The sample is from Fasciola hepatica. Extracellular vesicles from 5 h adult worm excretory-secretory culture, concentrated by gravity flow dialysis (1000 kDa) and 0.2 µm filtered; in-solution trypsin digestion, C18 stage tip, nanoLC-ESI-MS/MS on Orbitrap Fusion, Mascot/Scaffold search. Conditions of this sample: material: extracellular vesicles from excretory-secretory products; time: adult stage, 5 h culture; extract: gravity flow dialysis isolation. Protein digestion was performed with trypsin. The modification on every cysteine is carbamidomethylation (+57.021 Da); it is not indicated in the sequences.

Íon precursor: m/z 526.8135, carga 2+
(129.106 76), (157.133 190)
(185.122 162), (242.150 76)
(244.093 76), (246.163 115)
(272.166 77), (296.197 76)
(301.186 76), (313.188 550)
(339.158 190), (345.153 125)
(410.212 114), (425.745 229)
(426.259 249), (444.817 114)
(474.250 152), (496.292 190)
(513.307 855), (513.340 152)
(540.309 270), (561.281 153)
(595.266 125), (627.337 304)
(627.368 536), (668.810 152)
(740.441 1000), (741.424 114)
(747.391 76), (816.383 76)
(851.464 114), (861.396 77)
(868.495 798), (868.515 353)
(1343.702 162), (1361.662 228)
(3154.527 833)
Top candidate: ALQLNPGLAR (strong)
Molecular formula: C46H81N15O13 | Calculated monoisotopic mass: 1051.6138 Da | Share of listed intensity explained: 50% | Cleavages seen: 4 of 9 | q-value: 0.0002 | Protein: Regulator of nonsense transcripts protein (D915_010052, A0A4E0RW47) | Precursor neutral mass: 1051.612 Da
Peak assignments: 157.13 [a2] | 242.15 [internal LQ] | 313.19 [b3] | 496.29 [y5-NH3] | 513.31 [y5] | 540.31 [b5] | 627.37 [y6] | 740.44 [y7] | 851.46 [y8-NH3] | 868.50 [y8]